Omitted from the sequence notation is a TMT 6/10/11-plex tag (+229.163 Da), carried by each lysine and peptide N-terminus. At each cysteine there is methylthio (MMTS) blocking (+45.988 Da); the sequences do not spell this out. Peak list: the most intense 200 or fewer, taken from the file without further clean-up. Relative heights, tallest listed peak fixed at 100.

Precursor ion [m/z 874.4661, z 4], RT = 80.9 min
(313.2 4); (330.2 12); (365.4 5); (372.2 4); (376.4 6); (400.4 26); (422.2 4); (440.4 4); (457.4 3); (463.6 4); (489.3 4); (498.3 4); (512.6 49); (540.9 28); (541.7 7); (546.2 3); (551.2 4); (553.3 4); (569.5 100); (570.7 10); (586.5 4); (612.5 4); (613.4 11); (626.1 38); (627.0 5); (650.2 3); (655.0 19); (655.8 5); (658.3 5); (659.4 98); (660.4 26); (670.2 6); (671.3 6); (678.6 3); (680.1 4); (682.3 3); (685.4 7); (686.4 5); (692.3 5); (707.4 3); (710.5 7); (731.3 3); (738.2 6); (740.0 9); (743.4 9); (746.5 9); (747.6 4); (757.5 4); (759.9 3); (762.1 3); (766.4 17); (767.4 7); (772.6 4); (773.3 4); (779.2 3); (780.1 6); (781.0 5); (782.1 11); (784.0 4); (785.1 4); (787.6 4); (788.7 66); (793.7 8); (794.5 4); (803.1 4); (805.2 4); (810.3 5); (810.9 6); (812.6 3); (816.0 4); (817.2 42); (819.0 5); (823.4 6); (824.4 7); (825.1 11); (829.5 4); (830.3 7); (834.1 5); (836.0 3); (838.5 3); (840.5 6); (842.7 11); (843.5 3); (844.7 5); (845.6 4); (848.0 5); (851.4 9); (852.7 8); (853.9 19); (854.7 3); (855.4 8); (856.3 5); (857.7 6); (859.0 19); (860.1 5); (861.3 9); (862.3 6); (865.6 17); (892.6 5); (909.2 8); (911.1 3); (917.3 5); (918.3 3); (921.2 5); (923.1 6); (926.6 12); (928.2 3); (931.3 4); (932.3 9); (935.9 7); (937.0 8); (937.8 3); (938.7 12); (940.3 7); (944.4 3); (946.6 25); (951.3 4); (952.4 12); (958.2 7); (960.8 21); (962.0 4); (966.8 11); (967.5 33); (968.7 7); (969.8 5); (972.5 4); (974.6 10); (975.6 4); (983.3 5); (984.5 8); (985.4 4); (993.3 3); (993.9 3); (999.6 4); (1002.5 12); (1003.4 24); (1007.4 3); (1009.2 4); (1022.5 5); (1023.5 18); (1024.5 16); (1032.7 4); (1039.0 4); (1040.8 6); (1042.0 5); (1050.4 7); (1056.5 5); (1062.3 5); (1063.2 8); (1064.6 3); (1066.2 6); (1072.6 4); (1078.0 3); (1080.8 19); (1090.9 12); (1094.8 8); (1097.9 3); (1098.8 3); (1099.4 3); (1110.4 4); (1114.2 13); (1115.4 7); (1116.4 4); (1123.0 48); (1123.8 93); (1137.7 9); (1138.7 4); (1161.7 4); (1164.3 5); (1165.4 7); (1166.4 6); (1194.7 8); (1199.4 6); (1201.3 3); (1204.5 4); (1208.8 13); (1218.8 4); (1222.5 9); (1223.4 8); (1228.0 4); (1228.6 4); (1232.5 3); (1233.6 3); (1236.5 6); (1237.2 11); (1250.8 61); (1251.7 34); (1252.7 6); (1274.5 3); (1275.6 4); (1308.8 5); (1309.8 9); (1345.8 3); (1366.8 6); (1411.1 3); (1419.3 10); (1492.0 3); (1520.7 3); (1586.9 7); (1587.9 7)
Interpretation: GIP(+15.99)GPVGEQGLP(+15.99)GAAGQDGPP(+15.99)GPMGPPGLP(+15.99)GLK 65%
Interpreted peaks: 376.4 y1, 489.3 y2, 659.4 y4, 772.6 y5, 829.5 y6, 926.6 y7, 1023.5 y8, 512.6 y8++, 1308.8 y11, 655.0 y11++, 740.0 y13++, 788.7 y14++, 817.2 y15++, 938.7 y17++, 1002.5 y19++, 1123.0 y22++, 400.4 b2, 766.4 b6, 1137.7 b10, 569.5 b10++, 1250.8 b11, 626.1 b11++, 782.1 b15++, 932.3 b18++, 960.8 b19++, 1114.2 y22-H2O++, 540.9 y9++ or b9++, 865.6 b17-H2O++ or y16-H2O++, 1080.8 y9 or b9, 660.4 y4 M+1, 767.4 b6 M+1, 1138.7 b10 M+1, 1251.7 b11 M+1

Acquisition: Sample organism: Homo sapiens. The peptides result from digestion with trypsin. The instrument in this experiment was Orbitrap Fusion Lumos; ions were fragmented by CID. Fragments were measured at unit resolution, so match them within 0.5 m/z.